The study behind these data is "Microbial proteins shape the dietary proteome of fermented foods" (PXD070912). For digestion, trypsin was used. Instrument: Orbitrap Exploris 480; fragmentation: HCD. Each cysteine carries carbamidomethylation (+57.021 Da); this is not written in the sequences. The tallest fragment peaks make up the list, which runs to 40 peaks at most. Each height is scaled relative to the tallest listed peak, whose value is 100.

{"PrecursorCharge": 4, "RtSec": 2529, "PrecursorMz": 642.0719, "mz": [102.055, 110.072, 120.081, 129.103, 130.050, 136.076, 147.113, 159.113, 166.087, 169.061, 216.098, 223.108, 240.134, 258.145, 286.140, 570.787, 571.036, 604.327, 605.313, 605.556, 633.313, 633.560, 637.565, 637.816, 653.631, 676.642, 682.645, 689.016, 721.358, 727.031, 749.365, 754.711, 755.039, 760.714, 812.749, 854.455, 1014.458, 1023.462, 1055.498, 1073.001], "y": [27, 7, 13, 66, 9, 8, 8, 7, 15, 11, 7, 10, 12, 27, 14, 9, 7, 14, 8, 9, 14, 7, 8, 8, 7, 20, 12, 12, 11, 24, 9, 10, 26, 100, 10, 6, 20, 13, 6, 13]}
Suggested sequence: [Acetyl]-SGVTNNNEEDKKPTEQGAHINLK
Conf.: 90%
Alternative assignments: none found
Molecular formula: C106H173N33O41; Calculated monoisotopic mass: 2564.2467 Da; Share of listed intensity explained: 60%; Bond coverage: 7 of 22; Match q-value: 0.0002; Stretches of unproven order: G2-V3, N6-E8, E9-K12, P13-L22
Matched peaks: y1 +K at 147.113; y11²⁺ at 604.327; y15²⁺ at 854.455; y18³⁺ +NNE at 689.016; y19³⁺ +N at 727.031; y20³⁺ +T at 760.714; y20⁴⁺ at 570.787; y22³⁺ +GV at 812.749; b1 +[Acetyl]-S at 130.050; b3 +GV at 286.140; y1-H2O at 129.103; b2-H2O at 169.061; a1 at 102.055; a3 at 258.145; p-H2O⁴⁺ at 637.565; p-NH3⁴⁺ at 637.816; int TN at 216.098; H immonium at 110.072; y20⁴⁺ 13C at 571.036